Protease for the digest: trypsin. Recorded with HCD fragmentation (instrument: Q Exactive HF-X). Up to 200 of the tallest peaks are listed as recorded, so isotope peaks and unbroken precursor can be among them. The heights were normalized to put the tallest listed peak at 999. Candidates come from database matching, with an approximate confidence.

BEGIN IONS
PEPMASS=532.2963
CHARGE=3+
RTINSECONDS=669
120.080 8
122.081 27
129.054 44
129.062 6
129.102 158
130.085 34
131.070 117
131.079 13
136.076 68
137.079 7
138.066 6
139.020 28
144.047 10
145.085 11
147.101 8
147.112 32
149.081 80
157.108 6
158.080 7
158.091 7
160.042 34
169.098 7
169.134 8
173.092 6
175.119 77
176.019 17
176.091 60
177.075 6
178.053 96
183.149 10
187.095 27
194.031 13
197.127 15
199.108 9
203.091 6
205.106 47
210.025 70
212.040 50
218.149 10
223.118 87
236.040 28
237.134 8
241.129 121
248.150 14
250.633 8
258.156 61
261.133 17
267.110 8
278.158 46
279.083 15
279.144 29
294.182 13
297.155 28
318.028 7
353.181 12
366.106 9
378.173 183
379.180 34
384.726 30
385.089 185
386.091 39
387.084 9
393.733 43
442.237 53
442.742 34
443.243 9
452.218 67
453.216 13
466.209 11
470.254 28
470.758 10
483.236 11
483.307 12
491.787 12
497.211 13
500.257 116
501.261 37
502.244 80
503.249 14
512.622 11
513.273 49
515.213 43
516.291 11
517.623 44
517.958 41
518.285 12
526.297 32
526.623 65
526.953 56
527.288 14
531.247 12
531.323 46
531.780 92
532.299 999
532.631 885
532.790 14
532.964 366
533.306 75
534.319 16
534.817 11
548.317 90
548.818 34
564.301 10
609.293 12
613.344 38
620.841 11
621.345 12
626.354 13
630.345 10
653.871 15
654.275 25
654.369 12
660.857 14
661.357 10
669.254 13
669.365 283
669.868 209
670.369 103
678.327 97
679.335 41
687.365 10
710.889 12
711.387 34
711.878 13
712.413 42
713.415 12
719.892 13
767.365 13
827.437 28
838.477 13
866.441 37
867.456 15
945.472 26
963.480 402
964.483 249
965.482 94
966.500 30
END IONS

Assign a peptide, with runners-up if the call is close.
1. TRPLGSRDVLPNNR	very high, 99%

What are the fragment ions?
175.119: y1
145.085: y2^2
500.257: y4
250.633: y4^2
613.344: y5
712.413: y6
827.437: y7
564.301: y10^2
620.841: y11^2
669.365: y12^2
258.156: b2
384.726: b7^2
442.237: b8^2
548.317: b10^2
653.871: b12^2
710.889: b13^2
157.108: y1-H2O
158.091: y1-NH3
483.236: y4-NH3
966.500: y8-NH3
660.857: y12-NH3^2
241.129: b2-NH3
866.441: b8-NH3
526.297: prec-H2O^3
526.623: prec-NH3^3
532.299: prec^3
442.742: b8^2 M+1
443.243: b8^2 M+2
501.261: y4 M+1
526.953: prec-NH3^3 M+1
527.288: prec-NH3^3 M+2
532.631: prec^3 M+1
532.964: prec^3 M+2
548.818: b10^2 M+1
621.345: y11^2 M+1
654.369: b12^2 M+1
661.357: y12-NH3^2 M+1
669.868: y12^2 M+1
670.369: y12^2 M+2
713.415: y6 M+1